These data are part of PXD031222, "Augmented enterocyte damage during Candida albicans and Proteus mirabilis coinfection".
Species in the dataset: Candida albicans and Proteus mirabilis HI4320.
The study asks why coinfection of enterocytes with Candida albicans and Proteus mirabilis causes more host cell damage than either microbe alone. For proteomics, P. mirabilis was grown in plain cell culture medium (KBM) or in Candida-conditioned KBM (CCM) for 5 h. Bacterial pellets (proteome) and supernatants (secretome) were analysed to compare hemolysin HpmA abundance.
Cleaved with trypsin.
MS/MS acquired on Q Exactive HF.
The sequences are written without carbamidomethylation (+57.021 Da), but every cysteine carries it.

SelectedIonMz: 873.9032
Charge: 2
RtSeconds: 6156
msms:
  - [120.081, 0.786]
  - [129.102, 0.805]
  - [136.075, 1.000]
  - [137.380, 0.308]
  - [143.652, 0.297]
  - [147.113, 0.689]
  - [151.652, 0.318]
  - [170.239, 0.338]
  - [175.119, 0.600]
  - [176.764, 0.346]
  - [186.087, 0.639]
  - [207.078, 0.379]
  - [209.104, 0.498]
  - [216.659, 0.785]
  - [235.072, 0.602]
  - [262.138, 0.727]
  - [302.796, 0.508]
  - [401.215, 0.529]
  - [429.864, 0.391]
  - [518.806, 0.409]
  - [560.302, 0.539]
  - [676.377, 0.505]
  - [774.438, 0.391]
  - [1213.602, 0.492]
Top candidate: M[Oxidation]SGGGQFYETLNALDK 90%
PTMs: oxidation on M1; Monoisotopic mass: 1745.7931 Da; Share of listed intensity explained: 55%; Cleavages seen: 6 of 15; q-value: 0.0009; From protein: Dimethyl sulfoxide reductase chain A (dmsA, B4EZ02); Location: 243-258; Taxon: Proteus mirabilis; Order not shown by the fragments: M1-S2, G3-Q6, F7-E9, T10-L11, N12-L14
Fragment assignments: 147.113 -> y1, 262.138 -> y2, 560.302 -> y5, 774.438 -> y7, 1213.602 -> y10, 235.072 -> b2, 129.102 -> y1-H2O, 207.078 -> a2, 186.087 -> internal GQ, 120.081 -> Imm-F, 136.075 -> Imm-Y